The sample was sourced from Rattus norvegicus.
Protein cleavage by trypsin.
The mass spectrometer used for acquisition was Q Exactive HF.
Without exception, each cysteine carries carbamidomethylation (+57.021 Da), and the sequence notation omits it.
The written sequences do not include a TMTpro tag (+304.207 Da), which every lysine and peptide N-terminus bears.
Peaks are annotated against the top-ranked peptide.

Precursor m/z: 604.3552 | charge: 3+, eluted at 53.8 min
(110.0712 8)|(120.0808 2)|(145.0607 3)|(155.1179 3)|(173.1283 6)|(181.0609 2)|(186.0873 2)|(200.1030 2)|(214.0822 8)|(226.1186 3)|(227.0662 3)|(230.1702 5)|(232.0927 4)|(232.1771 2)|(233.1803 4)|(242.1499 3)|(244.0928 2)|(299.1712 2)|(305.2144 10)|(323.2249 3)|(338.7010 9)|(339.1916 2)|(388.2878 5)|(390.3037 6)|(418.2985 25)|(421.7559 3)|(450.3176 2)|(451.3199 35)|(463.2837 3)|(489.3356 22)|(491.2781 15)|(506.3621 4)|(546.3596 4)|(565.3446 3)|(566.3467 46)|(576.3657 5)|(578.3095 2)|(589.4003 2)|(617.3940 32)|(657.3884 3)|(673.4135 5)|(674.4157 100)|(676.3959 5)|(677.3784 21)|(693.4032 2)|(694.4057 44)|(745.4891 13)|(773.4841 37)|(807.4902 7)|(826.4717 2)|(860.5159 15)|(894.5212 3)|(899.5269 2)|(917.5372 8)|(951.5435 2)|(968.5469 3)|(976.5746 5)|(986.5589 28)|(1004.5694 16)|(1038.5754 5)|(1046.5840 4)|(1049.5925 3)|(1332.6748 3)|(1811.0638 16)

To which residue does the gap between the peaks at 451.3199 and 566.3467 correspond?
The residue matching the gap of 115.0268 is aspartate (D), residue mass 115.0269.

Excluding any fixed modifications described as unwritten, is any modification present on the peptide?
No reportable modification.

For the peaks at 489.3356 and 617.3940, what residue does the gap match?
Observed 128.0584, residue mass 128.0586, matched to glutamine (Q).

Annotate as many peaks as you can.
451.3199 y1, 566.3467 y2, 694.4057 y3, 807.4902 y4, 894.5212 y5, 951.5435 y6, 1038.5754 y7, 418.2985 b1, 489.3356 b2, 617.3940 b3, 674.4157 b4, 773.4841 b5, 860.5159 b6, 917.5372 b7, 1004.5694 b8, 676.3959 y3-H2O, 677.3784 y3-NH3, 338.7010 y3-H2O++, 339.1916 y3-NH3++, 657.3884 b4-NH3, 899.5269 b7-H2O, 986.5589 b8-H2O, 390.3037 a1, 589.4003 a3, 745.4891 a5, 976.5746 a8, 145.0607 int(SG), 186.0873 int(QG), 200.1030 int(AQ), 214.0822 int(SGS-H2O), 232.0927 int(SGS), 242.1499 int(IQ), 244.0928 int(QD), 305.2144 tag ion

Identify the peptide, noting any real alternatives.
- IAQGVSGSIQDK (0.99)